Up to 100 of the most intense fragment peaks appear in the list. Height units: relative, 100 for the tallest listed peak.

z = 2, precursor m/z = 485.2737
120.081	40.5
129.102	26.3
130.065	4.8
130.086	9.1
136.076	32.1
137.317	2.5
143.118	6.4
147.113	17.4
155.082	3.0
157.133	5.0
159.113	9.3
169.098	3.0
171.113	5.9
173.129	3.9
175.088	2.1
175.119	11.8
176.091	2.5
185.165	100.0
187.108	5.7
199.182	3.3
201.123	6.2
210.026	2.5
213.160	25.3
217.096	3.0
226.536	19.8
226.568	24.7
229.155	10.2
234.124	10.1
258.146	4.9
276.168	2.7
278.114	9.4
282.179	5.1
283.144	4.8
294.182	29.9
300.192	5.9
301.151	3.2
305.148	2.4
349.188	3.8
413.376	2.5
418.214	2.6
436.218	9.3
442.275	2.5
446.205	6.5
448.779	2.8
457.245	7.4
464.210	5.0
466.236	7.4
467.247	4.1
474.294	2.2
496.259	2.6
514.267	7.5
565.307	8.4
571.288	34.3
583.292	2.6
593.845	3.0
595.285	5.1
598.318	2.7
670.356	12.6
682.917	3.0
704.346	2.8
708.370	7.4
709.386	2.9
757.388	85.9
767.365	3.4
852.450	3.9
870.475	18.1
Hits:
#1 VLSVGGYFK (0.99)
Chemical formula: C47H72N10O12
Calculated mass: 968.5331 Da
Error: -0.3 ppm
Explained intensity: 69%
Bonds covered: 8 of 8
Protein's organism: Fervidobacterium pennivorans
Observed mass: 968.533 Da
Residues the ladder does not order: none
Peak annotations:
120.08: immonium F
129.10: y1-18
130.09: y1-17
136.08: immonium Y
147.11: y1
159.11: int. SV-28
169.10: int. SV-18
173.13: int. LS-28
185.17: a2
187.11: int. SV
201.12: int. LS
213.16: b2
276.17: y2-18
278.11: int. GGY
282.18: b3-18
294.18: y2
300.19: b3
301.15: int. SVGG
457.25: y3
496.26: y4-18
514.27: y4
571.29: y5
670.36: y6
757.39: y7
870.48: y8

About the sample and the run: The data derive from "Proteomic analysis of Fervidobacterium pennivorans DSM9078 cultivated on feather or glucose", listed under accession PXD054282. Sample species: Fervidobacterium pennivorans DSM 9078. Sample details: strain: DSM 9078; genome: CP003260. The protein sample was treated with trypsin for digestion. Acquisition was done on Orbitrap Exploris 480.